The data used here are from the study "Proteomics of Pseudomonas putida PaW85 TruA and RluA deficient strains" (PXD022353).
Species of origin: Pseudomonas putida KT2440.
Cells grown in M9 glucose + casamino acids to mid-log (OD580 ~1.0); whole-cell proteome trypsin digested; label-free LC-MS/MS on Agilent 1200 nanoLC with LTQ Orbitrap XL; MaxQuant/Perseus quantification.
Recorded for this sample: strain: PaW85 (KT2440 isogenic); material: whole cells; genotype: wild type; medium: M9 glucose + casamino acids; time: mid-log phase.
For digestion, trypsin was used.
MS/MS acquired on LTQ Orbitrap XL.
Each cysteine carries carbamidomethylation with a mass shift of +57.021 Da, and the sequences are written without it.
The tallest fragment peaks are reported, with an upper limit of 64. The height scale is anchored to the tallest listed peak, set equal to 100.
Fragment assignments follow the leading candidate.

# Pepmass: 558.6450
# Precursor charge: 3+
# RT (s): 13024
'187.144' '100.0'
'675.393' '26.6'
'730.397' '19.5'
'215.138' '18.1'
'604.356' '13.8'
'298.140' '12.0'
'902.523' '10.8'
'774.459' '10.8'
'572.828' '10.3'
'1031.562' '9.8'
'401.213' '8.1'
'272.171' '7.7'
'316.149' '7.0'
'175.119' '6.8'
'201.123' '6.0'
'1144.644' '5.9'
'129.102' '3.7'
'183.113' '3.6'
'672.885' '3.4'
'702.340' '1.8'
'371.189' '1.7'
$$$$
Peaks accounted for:
175.119  y1
183.113  internal SI-H2O
187.144  a2
201.123  internal SI
215.138  b2
272.171  y2
298.140  internal LDS-H2O
316.149  internal LDS
371.189  internal LEQ
572.828  y10++
604.356  y5
672.885  y12++
675.393  y6
730.397  y13++
774.459  y7
902.523  y8
1031.562  y9
1144.644  y10
Top hit: TLDSILEQVAGFKPR
P(correct): 0.99
Elemental formula: C75H124N20O23
Precursor error: -1.0 ppm
Explained intensity: 95%
Cleavages seen: 10 of 14
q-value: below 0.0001
Observed mass: 1672.913 Da
Residues the ladder does not order: T1-L2, S4-I5, G11-K13